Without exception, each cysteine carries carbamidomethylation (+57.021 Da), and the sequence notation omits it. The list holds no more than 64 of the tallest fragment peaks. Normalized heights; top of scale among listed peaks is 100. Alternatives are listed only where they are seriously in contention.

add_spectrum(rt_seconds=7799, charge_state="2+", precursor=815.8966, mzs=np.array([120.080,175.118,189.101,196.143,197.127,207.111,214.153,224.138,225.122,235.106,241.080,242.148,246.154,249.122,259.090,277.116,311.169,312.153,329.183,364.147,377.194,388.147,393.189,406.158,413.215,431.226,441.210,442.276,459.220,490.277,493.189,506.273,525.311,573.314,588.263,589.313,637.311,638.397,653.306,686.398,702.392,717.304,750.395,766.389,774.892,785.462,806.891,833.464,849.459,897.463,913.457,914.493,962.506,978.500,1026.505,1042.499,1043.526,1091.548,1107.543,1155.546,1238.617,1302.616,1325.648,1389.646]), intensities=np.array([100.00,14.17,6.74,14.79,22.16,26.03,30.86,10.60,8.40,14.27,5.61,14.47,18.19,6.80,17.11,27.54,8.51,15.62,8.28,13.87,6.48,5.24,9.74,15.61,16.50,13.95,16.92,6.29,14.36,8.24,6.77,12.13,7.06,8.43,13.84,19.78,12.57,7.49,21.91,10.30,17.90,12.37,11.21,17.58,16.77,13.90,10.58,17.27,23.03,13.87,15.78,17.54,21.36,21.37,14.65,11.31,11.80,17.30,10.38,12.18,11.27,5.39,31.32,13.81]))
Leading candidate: QLSFEEFIM(+15.99)LMAR - 55%; alternatively QLSFEEFIMLM(+15.99)AR - 35%
Organism: Homo sapiens
Precursor neutral mass: 1629.779 Da
Interpreted peaks (first sequence):
* 120.080 = F immonium
* 175.118 = y1
* 214.153 = a2
* 224.138 = b2-18
* 225.122 = b2-17
* 242.148 = b2
* 246.154 = y2
* 311.169 = b3-18
* 312.153 = b3-17
* 329.183 = b3
* 364.147 = int(SFE)
* 377.194 = y3
* 388.147 = int(FEE-18)
* 406.158 = int(FEE)
* 459.220 = b4-17
* 490.277 = y4
* 493.189 = int(SFEE)
* 573.314 = y5-64
* 588.263 = b5-17
* 637.311 = y5
* 686.398 = y6-64
* 717.304 = b6-17
* 750.395 = y6
* 806.891 = precursor-18^2+
* 833.464 = y7-64
* 897.463 = y7
* 962.506 = y8-64
* 1026.505 = y8
* 1091.548 = y9-64
* 1155.546 = y9
* 1238.617 = y10-64
* 1302.616 = y10
* 1325.648 = y11-64
* 1389.646 = y11

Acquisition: Origin (species): Homo sapiens. Experimental condition: material: dental calculus (archaeological). Protease used: trypsin. Fragmentation by HCD; spectra measured on Q Exactive Plus.